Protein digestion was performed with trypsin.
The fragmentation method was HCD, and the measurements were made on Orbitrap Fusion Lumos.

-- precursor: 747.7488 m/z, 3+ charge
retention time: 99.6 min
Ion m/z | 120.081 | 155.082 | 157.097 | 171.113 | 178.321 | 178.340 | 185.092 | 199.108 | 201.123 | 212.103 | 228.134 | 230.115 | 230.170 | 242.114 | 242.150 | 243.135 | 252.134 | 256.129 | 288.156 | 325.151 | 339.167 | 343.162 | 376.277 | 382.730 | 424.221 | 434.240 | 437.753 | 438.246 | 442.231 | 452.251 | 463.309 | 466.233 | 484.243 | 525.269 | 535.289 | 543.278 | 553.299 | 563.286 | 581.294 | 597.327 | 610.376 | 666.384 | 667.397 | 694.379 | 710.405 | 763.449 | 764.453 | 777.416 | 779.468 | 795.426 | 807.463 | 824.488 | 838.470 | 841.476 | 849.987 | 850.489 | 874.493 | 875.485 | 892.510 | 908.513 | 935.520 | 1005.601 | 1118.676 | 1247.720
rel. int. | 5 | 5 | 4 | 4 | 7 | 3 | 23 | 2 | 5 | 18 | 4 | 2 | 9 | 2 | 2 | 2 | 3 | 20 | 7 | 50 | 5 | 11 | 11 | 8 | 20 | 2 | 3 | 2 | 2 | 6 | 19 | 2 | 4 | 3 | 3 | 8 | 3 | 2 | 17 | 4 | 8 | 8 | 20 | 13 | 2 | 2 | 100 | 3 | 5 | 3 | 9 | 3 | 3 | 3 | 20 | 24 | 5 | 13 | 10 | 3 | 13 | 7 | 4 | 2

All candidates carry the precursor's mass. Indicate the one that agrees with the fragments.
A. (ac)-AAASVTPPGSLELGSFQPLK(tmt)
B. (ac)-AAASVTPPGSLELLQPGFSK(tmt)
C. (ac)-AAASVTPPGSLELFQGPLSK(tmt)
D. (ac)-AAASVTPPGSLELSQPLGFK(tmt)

(B)

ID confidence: near certain
Annotation: 120.081 (imm F) | 155.082 (PG internal) | 157.097 (a2) | 171.113 (TP-CO internal) | 185.092 (b2) | 199.108 (TP internal) | 201.123 (VT internal) | 212.103 (AAS-H2O internal) | 228.134 (a3) | 230.115 (AAS internal) | 230.170 (whole tag) | 242.114 (PGS internal) | 242.150 (LQ internal) | 243.135 (LE internal) | 252.134 (PPG internal) | 256.129 (b3) | 288.156 (SVT internal) | 325.151 (b4-H2O) | 339.167 (PPGS internal) | 343.162 (b4) | 376.277 (y1) | 382.730 (y5++) | 424.221 (b5-H2O) | 437.753 (y6-H2O++) | 438.246 (y6-NH3++) | 442.231 (b5) | 452.251 (PPGSL internal) | 463.309 (y2) | 484.243 (PGSLE internal) | 525.269 (b6-H2O) | 543.278 (b6) | 581.294 (PPGSLE internal) | 597.327 (PGSLEL internal) | 610.376 (y3) | 667.397 (y4) | 764.453 (y5) | 841.476 (y14-NH3++) | 849.987 (y14++) | 850.489 (y14++ isotope) | 874.493 (y6-H2O) | 875.485 (y6-NH3) | 892.510 (y6) | 1005.601 (y7) | 1118.676 (y8) | 1247.720 (y9)